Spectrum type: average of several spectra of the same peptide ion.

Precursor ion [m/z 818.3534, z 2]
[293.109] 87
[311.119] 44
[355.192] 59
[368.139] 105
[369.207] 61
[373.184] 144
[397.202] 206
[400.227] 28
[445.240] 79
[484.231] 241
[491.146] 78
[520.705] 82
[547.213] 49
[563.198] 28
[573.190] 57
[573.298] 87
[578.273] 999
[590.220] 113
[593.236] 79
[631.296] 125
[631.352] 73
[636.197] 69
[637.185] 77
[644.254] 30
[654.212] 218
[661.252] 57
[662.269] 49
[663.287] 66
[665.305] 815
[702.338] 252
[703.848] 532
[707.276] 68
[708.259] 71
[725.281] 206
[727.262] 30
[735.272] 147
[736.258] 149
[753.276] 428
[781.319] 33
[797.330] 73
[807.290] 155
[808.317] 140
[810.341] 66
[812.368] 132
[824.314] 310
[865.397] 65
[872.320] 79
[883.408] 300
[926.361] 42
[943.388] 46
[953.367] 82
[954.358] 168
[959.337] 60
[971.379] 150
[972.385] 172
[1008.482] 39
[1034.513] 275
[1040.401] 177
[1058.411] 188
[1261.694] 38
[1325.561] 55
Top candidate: YNTC(cam)DVAFSPLGEY (99%)
Elemental formula: C73H102N16O25S
Intensity explained: 65%
Bond coverage: 7 of 13
Species: Zea mays
Order not shown by the fragments: Y1-D5, P10-L11, E13-Y14
What each peak is: 293.109 is y2-H2O, 311.119 is y2, 355.192 is int(SPLG), 368.139 is y3, 397.202 is int(PLGE), 445.240 is int(FSPL), 491.146 is int(NTC(cam)D), 578.273 is y5, 636.197 is b5-H2O, 637.185 is b5-NH3, 654.212 is b5, 665.305 is y6, 725.281 is a6, 735.272 is b6-H2O, 736.258 is b6-NH3, 753.276 is b6, 807.290 is b7-NH3, 812.368 is y7, 824.314 is b7, 865.397 is y8-H2O, 883.408 is y8, 943.388 is a8, 953.367 is b8-H2O, 954.358 is b8-NH3, 971.379 is b8, 972.385 is b8 iso1, 1040.401 is b9-H2O, 1058.411 is b9, 1325.561 is b12

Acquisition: Sampled organism(s): Zea mays. Peptide fragmentation: CID.